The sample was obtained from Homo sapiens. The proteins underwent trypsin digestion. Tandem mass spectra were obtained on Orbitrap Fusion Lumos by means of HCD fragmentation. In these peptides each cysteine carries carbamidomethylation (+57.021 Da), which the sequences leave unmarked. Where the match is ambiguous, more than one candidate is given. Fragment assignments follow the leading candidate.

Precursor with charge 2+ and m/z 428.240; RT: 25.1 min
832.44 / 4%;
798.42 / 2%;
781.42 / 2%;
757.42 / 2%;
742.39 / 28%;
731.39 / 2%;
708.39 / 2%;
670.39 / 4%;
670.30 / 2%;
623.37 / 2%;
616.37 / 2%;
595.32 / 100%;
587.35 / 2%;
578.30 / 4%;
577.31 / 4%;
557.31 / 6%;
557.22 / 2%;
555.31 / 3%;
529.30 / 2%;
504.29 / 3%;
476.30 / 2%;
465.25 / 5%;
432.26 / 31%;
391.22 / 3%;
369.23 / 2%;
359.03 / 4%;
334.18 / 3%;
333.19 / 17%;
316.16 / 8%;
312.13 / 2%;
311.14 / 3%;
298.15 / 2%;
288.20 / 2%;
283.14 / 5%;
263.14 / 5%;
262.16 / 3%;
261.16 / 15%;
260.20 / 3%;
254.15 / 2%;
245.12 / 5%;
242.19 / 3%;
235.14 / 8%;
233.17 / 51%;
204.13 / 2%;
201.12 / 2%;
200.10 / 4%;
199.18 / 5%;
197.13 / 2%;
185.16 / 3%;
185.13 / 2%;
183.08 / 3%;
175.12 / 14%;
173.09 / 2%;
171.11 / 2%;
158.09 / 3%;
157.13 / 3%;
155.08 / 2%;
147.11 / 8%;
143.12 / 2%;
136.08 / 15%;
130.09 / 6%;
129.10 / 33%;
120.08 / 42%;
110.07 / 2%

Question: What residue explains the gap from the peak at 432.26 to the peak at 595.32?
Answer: Between the peaks lies a gap of 163.06, matching tyrosine (Y), for which the residue mass is 163.06.

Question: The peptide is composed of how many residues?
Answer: It has 7 residues.

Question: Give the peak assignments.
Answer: 175.12 (y1 +R) | 333.19 (y3 +AS) | 432.26 (y4 +V) | 595.32 (y5 +Y) | 742.39 (y6 +F) | 261.16 (b2 +LF) | 158.09 (y1-NH3) | 245.12 (y2-NH3) | 316.16 (y3-NH3) | 577.31 (y5-H2O) | 578.30 (y5-NH3) | 233.17 (a2) | 143.12 (internal VA-CO) | 171.11 (internal VA) | 235.14 (internal YV-CO) | 263.14 (internal YV) | 283.14 (internal FY-CO) | 311.14 (internal FY) | 120.08 (immonium F) | 136.08 (immonium Y)

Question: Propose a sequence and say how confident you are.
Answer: LFYVASR
Conf.: 99%